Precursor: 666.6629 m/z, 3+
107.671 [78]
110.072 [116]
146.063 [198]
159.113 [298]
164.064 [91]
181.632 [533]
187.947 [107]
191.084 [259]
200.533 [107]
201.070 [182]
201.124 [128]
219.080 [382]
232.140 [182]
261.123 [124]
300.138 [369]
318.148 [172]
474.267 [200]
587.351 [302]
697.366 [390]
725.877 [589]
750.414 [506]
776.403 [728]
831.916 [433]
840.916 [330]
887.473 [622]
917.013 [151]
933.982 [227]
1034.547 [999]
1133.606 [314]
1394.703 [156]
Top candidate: MSVETGPYVFHYIIEGR
Estimated probability: 0.99
Mods: none | Molecular formula: C92H136N22O26S | Calculated mass: 1996.9717 Da | Error: -2.4 ppm | Bonds covered: 12 of 16 | Neutral mass: 1996.967 Da | Order taken from the database: M1-S2, P7-Y8, I14-E15, G16-R17
Interpreted peaks: imm H 110.072 | a2 191.084 | b2-H2O 201.070 | b2 219.080 | y2 232.140 | internal PY 261.123 | b3-H2O 300.138 | b3 318.148 | y4 474.267 | y5 587.351 | y11²⁺ 697.366 | y12²⁺ 725.877 | y6 750.414 | y13²⁺ 776.403 | y14-H2O²⁺ 831.916 | y14²⁺ 840.916 | y7 887.473 | y8 1034.547 | y9 1133.606

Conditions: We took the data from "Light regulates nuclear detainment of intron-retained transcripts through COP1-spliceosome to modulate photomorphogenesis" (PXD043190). The origin of the sample is Arabidopsis thaliana. Sample details: genotype: DCS3 overexpression (HA tag); treatment: immunoprecipitation bait DCS3 (HA tag). Peptides were generated by digestion with trypsin. Instrument: Orbitrap Fusion (fragmentation by HCD).